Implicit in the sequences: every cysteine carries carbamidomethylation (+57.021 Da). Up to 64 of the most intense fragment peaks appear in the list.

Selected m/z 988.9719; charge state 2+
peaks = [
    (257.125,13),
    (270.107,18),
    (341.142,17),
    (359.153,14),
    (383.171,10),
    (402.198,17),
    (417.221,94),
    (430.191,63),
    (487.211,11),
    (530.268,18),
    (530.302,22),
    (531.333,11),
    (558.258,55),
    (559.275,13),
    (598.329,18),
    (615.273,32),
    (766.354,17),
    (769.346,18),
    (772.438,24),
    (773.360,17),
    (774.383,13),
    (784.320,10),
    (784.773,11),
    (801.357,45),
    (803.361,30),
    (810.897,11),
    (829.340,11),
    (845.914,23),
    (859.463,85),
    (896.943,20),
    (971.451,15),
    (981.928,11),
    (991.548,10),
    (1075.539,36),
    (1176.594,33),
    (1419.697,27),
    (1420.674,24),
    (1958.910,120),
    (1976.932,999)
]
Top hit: GETAAQGWTSESELLGGQR [secure, 99%]
Mods: none
Chemical formula: C82H129N25O32
Monoisotopic mass: 1975.9235 Da
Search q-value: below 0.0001
Protein match: Acetyltransferase (CCNA_00914, A0A0H3C5W8)
Taxon: Caulobacter vibrioides
Measured neutral mass: 1975.929 Da
Order taken from the database: G1-A4, S10-E11, E13-L14, G16-R19
Assigned peaks:
257.125 internal-AQG
270.107 b_3-H2O
341.142 b_4-H2O
359.153 b_4
402.198 a_5
417.221 y_4
430.191 b_5
530.302 y_5
558.258 b_6
615.273 b_7
772.438 y_7
773.360 a_8
774.383 y_14^2+
784.320 b_8-NH3
801.357 b_8
859.463 y_8
1075.539 y_10
1176.594 y_11
1419.697 y_13
1976.932 parent

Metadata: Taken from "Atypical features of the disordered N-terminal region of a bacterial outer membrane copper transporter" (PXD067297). Material from Caulobacter vibrioides NA1000 was analysed. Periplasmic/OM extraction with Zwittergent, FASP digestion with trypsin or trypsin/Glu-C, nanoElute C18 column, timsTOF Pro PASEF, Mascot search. The digesting enzyme was trypsin. The peptides were measured on timsTOF Pro.